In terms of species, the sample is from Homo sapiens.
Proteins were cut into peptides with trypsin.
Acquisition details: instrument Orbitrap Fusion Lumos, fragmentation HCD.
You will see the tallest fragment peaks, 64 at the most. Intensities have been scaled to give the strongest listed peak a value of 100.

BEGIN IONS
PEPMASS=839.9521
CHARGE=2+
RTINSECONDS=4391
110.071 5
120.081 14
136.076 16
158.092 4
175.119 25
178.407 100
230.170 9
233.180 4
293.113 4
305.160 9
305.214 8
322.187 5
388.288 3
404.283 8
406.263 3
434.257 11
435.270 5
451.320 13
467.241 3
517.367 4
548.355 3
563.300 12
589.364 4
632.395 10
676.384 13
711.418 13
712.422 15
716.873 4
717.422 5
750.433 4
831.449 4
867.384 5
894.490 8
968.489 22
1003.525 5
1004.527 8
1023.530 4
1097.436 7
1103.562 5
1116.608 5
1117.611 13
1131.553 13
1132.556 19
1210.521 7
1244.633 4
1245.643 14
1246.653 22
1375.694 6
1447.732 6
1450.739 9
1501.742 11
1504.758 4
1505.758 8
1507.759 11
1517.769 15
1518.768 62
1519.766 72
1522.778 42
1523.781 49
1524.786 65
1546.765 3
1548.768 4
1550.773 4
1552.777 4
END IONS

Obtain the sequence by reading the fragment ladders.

Precursor neutral mass is 1677.890 Da (m/z 839.9521, charge state 2+).

y ladder (C-terminus first), start = water + proton (19.018):
y1 175.119: +156.101 = R
y2 322.187: +147.068 = F
y3 435.270: +113.083 = L/I
y4 548.355: +113.085 = L/I
y5 711.418: +163.063 = Y
y7 1003.525: +292.107 = possibly E + Y
y8 1116.608: +113.083 = L/I
y9 1245.643: +129.035 = E
MH+ minus the last y ion: 433.25 = E with the terminal +304.21

b series, N-terminal residue first, counted from a proton (1.007):
b1 434.257: +433.250 = E with the terminal +304.21
b2 563.300: +129.043 = E
b3 676.384: +113.084 = L/I
b5 968.489: +292.105 = possibly E + Y
b6 1131.553: +163.064 = Y
b7 1244.633: +113.080 = L/I
The last b ion falls 416.25 short of MH+ minus water, which corresponds to a stretch of undetermined residues

The steps fix [+304.2071]-EEL[gap 292.105]YLLFR, where a mass stands for residues that they leave open. I and L are not distinguished.

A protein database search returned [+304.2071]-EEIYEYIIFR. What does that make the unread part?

YE weighs 292.106, for the gap of 292.105.
Whole peptide: calculated 1677.894 Da, measured 1677.890.

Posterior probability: 99%
Assignments:
175.119,y1
968.489,b5
136.076,imm(Y)
1245.643,y9
120.081,imm(F)
1131.553,b6
676.384,b3
711.418,y5
563.300,b2
434.257,b1
305.160,y2-NH3
305.214,cleaved tag
1103.562,a6
322.187,y2
1116.608,y8
1003.525,y7
435.270,y3
1244.633,b7
158.092,y1-NH3
548.355,y4
406.263,a1